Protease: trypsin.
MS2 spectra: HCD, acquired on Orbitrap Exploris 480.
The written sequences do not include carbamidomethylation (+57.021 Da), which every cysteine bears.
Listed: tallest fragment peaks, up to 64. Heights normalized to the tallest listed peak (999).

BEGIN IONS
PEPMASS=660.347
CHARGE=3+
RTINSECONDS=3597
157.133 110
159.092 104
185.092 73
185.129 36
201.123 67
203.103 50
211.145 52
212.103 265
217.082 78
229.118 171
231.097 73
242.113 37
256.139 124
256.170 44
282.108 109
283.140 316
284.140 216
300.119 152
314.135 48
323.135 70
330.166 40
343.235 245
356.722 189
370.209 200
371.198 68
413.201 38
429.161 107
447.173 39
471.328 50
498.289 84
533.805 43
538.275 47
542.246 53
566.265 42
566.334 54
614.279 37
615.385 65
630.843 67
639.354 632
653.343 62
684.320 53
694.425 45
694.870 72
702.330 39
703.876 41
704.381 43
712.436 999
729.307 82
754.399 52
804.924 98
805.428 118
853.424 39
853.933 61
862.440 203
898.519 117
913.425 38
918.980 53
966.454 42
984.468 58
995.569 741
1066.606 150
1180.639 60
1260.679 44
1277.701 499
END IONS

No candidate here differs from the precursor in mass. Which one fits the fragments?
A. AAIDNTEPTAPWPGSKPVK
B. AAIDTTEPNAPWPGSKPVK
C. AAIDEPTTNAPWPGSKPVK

Answer: B
The b and y ions that match come to 17 for A, 23 for B and 18 for C.

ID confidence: 0.99
Peaks accounted for:
int. AI-CO: 157.13
imm W: 159.09
int. TT-H2O: 185.09
int. AI: 185.13
int. ID-CO: 201.12
int. TT: 203.10
int. PN: 212.10
int. DT: 217.08
int. ID: 229.12
int. TE: 231.10
int. PGS: 242.11
b3+: 256.17
int. PNA: 283.14
int. PW: 284.14
int. IDT: 330.17
y3+: 343.24
y7++: 356.72
int. PGSK: 370.21
b4+: 371.20
int. DTTE: 447.17
y4+: 471.33
y9++: 498.29
y10++: 533.81
int. PGSKPV: 566.33
y6+: 615.39
y12-NH3++: 630.84
y12++: 639.35
int. PWPGSK: 653.34
b7-H2O+: 684.32
y7-H2O+: 694.43
y13-H2O++: 694.87
b7+: 702.33
y13++: 703.88
y13++ isotope: 704.38
y7+: 712.44
y14++: 754.40
y15++: 804.92
y15++ isotope: 805.43
y16-H2O++: 853.42
y16-NH3++: 853.93
y16++: 862.44
y8+: 898.52
b9+: 913.43
y17++: 918.98
b10-H2O+: 966.45
b10+: 984.47
y9+: 995.57
y10+: 1066.61
y11+: 1180.64
y12-NH3+: 1260.68
y12+: 1277.70